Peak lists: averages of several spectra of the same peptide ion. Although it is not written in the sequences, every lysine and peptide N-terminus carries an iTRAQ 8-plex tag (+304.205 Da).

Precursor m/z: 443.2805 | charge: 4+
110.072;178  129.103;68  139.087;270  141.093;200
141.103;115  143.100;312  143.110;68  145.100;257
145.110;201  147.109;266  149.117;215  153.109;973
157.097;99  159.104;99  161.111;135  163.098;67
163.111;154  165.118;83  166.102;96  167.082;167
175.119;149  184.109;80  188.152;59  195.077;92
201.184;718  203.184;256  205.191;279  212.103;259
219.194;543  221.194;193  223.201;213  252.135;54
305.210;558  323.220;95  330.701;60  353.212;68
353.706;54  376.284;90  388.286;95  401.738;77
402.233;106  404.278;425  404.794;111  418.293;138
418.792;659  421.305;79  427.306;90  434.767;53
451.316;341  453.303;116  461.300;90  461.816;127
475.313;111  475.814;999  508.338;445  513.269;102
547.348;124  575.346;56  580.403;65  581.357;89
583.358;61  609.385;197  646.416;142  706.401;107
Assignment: VKNPNTGK [99%]
Chemical formula: C57[13C]21H136N21[15N]3O21 | Bond coverage: 6 of 7 | Residues the ladder does not order: P4-N5
Identified fragments:
| m/z | ion |
|---|---|
| 305.210 | tag ion |
| 353.212 | y4-H2O^2 |
| 353.706 | y4-NH3^2 |
| 376.284 | a1 |
| 401.738 | y5-H2O^2 |
| 402.233 | y5-NH3^2 |
| 404.278 | b1 |
| 418.792 | b2^2 |
| 451.316 | y1 |
| 475.814 | b3^2 |
| 508.338 | y2 |
| 581.357 | b5^2 |
| 609.385 | y3 |
| 706.401 | y4-NH3 |

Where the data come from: Taxon: Escherichia coli. For these spectra the fragmentation method was HCD.